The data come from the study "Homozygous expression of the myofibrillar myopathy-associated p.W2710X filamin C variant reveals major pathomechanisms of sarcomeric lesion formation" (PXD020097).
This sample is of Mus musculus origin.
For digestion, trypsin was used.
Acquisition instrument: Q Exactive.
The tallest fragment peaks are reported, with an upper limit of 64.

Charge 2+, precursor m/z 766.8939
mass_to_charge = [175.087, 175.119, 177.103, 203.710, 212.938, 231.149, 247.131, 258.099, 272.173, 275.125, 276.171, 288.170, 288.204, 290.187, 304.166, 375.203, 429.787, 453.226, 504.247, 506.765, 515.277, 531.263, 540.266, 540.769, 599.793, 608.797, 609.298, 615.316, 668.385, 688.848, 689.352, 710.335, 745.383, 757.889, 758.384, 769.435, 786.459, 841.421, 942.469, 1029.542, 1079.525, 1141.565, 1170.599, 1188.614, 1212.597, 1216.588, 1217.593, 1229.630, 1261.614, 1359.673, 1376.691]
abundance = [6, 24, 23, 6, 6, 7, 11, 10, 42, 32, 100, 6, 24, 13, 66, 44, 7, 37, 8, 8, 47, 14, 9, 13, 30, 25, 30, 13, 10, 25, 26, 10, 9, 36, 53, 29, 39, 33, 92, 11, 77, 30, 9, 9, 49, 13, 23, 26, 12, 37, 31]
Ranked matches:
1. [+57.0215]-VFAENETGLSRPR: 90%
Theoretical neutral mass: 1531.7743 Da
Error: -0.7 ppm
Explained intensity: 57%
Bond coverage: 7 of 12
Residues whose order the peaks leave open: N5-E6, T7-R11
Assigned peaks: y1 at 175.119; y2 at 272.173; a2 at 276.171; b2 at 304.166; b3 at 375.203; b4 at 504.247; y9-NH3(2+) at 506.765; y9(2+) at 515.277; y11(2+) at 615.316; y6-NH3 at 668.385; y12(2+) at 688.848; y12(2+)+i at 689.352; prec-H2O(2+) at 757.889; prec-NH3(2+) at 758.384; y7-NH3 at 769.435; y7 at 786.459; y9 at 1029.542; y10-NH3 at 1141.565; y11-NH3 at 1212.597; y11 at 1229.630; b11 at 1261.614; y12-NH3 at 1359.673; y12 at 1376.691